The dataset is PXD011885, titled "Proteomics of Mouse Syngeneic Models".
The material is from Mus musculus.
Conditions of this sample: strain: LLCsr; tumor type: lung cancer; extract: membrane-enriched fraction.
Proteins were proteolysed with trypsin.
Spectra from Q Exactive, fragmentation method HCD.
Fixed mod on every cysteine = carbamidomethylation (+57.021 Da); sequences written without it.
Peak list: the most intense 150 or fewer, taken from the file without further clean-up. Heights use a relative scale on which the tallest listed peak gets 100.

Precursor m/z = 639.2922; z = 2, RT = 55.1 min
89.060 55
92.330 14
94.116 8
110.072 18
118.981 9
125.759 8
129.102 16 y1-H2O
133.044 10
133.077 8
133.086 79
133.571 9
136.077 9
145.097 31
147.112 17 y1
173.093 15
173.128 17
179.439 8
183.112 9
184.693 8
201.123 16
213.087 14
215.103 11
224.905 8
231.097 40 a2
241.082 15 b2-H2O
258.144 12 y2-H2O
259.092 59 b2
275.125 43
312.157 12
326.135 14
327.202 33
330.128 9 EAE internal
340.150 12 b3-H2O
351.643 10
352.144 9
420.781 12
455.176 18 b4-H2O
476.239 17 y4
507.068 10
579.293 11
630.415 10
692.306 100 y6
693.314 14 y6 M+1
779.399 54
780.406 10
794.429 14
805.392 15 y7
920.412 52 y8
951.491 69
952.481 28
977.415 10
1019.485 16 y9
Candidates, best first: {"EEVDISEAEEK": "99%"}
Formula: C52H84N12O25; Monoisotopic mass: 1276.5671 Da; Intensity explained: 37%; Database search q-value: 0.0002; From protein: Syndecan-2 (Sdc2, P43407); Residues: 111-121; Taxon: Mus musculus; Order not shown by the fragments: S6-E7, A8-E10